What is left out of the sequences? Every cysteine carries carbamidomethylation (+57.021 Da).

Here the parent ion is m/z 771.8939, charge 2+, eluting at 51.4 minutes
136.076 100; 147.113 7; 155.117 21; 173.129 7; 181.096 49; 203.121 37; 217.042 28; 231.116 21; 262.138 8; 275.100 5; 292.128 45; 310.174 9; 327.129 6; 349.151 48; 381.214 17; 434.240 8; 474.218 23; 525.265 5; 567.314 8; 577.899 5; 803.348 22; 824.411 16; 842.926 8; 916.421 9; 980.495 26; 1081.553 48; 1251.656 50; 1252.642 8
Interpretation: YQGITGVQESVAYK (near certain, 99%)
Modifications: none | Molecular formula: C69H107N17O23 | Monoisotopic mass: 1541.7726 Da | Precursor mass error: +0.4 ppm | Explained intensity: 59% | Backbone bonds with an ion: 9 of 13 | Protein match: YehR family protein (IGS65_001450, A0AAX1K351) | Protein positions: 95-108 | Protein's organism: Streptococcus mutans | Measured neutral mass: 1541.773 Da | Residues whose order the peaks leave open: Y1-Q2, G6-V7, Q8-E9, S10-V11
Peaks accounted for:
147.11	y1
310.17	y2
381.21	y3
567.31	y5
824.41	y7
980.50	y9
1081.55	y10
1251.66	y12
292.13	b2
349.15	b3
275.10	b2-NH3
136.08	Imm-Y

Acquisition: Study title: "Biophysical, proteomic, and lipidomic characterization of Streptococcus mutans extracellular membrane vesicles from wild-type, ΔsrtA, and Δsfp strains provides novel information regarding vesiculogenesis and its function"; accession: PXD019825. This sample is of Streptococcus mutans serotype C origin. Experimental condition: material: cytoplasmic membrane; medium: Terleckyj defined medium; genotype: sfp deletion. Digestion of the proteins employed trypsin. Instrument used: Q Exactive HF.